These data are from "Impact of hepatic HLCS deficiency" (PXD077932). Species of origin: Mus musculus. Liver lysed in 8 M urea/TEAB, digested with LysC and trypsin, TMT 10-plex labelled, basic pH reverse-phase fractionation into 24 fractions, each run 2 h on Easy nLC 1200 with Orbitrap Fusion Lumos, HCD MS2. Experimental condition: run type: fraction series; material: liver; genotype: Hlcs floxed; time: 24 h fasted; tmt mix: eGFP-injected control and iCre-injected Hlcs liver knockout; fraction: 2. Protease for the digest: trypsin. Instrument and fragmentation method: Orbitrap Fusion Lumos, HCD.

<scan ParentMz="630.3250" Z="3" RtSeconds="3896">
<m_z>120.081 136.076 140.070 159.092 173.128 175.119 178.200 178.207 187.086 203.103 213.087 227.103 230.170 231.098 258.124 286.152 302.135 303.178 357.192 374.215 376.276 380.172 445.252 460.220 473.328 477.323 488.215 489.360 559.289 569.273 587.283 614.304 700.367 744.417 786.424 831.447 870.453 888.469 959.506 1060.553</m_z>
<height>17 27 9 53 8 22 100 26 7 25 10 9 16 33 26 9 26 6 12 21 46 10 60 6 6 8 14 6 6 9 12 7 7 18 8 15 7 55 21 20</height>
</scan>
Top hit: TEAWVLETAGSLWAAQR (0.99)
Elemental formula: C85H129N23O26
Error: +2.8 ppm
Backbone bonds with an ion: 14 of 16
Organism: Mus musculus
Measured neutral mass: 1887.953 Da
Stretches of unproven order: T1-E2, L12-W13
Peak annotations: 445.252 is y4, 888.469 is y8, 159.092 is imm W, 231.098 is b2, 258.124 is int. AW, 302.135 is b3, 203.103 is a2, 175.119 is y1, 959.506 is y9, 374.215 is y3, 1060.553 is y10, 744.417 is y6, 831.447 is y7, 488.215 is b4, 357.192 is y3-NH3, 587.283 is b5, 213.087 is b2-H2O, 286.152 is y2-NH3, 569.273 is b5-H2O, 614.304 is y5-NH3, 700.367 is b6, 870.453 is y8-H2O, 303.178 is y2, 460.220 is a4, 559.289 is a5